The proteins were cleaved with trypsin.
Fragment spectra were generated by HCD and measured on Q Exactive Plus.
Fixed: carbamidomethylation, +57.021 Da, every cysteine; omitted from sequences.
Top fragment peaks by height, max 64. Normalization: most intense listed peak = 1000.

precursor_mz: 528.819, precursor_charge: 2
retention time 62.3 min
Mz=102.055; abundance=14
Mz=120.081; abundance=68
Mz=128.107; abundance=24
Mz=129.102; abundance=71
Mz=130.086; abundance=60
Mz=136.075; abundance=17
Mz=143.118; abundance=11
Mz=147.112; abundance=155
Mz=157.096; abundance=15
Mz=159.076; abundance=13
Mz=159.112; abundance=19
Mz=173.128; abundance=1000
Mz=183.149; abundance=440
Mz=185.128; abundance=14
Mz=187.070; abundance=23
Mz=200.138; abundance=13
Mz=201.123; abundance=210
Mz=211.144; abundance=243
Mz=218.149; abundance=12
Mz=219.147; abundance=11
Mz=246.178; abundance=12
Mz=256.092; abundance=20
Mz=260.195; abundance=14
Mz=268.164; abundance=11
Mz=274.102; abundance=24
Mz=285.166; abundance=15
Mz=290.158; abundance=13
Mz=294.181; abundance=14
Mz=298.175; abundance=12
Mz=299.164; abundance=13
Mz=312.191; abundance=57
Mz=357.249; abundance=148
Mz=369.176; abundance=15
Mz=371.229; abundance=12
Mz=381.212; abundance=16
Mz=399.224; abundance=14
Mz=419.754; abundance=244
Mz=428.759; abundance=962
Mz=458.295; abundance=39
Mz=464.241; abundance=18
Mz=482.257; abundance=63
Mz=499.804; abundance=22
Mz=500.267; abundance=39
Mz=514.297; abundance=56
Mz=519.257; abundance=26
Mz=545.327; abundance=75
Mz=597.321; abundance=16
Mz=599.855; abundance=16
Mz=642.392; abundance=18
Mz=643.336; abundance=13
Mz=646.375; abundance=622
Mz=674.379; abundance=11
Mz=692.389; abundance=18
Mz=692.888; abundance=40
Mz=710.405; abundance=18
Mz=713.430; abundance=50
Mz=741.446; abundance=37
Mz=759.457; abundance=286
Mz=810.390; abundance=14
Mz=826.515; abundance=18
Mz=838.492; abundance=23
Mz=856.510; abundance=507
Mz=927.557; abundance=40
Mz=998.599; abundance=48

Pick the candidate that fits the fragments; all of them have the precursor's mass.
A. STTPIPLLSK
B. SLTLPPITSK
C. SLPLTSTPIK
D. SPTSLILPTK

The answer is C. Matched ions (b and y): 4 for A, 6 for B, 11 for C and 2 for D.

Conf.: very high, 99%
Interpreted peaks: 129.102 [y1-H2O] | 130.086 [y1-NH3] | 147.112 [y1] | 173.128 [a2] | 183.149 [internal-LP-CO] | 201.123 [b2] | 211.144 [internal-LP] | 260.195 [y2] | 294.181 [internal-PLT-H2O] | 298.175 [b3] | 312.191 [internal-PLT] | 357.249 [y3] | 371.229 [y7-H2O^2] | 399.224 [internal-PLTS] | 419.754 [y8-H2O^2] | 428.759 [y8^2] | 458.295 [y4] | 500.267 [internal-PLTST] | 545.327 [y5] | 597.321 [internal-PLTSTP] | 646.375 [y6] | 741.446 [y7-H2O] | 759.457 [y7] | 838.492 [y8-H2O] | 856.510 [y8]